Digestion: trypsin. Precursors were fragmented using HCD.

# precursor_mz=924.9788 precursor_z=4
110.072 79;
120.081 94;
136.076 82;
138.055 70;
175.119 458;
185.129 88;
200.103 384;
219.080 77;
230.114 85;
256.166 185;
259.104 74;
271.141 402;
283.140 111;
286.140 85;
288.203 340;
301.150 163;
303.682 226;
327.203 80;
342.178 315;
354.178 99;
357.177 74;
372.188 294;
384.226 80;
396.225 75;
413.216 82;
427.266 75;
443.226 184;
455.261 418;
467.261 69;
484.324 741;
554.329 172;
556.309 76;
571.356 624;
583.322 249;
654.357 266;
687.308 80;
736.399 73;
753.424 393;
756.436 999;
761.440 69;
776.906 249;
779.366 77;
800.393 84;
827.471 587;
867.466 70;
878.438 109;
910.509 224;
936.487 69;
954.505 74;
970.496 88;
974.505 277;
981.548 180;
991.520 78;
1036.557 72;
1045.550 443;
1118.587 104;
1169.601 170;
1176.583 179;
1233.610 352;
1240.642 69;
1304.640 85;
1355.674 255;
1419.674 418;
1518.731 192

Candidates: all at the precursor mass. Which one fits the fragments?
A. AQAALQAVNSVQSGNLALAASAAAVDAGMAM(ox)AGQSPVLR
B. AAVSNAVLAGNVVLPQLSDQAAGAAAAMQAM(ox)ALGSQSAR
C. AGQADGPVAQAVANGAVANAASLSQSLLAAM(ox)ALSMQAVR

Candidate A. Matches among the b and y ions: 22 for A, 2 for B and 1 for C.

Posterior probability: 0.99
Fragment annotation: 756.436 y7+ | 484.324 y4+ | 571.356 y5+ | 827.471 y8+ | 175.119 y1+ | 1045.550 y10+ | 455.261 b5+ | 1419.674 y14+ | 271.141 b3+ | 753.424 b8+ | 200.103 b2+ | 1233.610 y12+ | 288.203 y2+ | 342.178 b4+ | 372.188 AVNS internal | 974.505 y9+ | 654.357 b7+ | 1355.674 y14-CH4SO+ | 583.322 b6+ | 910.509 y9-CH4SO+ | 1518.731 y15+ | 256.166 AAL internal | 981.548 y10-CH4SO+ | 1176.583 y11+ | 554.329 y5-NH3+ | 301.150 VNS internal | 283.140 VNS-H2O internal | 185.129 AL internal | 286.140 AVD internal | 230.114 AAS internal | 1304.640 y13+ | 413.216 QAVN internal | 384.226 QAAL internal | 327.203 ALAA internal | 219.080 AM(ox) internal | 427.266 a5+ | 259.104 SGN internal | 357.177 AAVD internal | 954.505 b10+ | 736.399 b8-NH3+ | 867.466 b9+ | 1240.642 y13-CH4SO+ | 936.487 b10-H2O+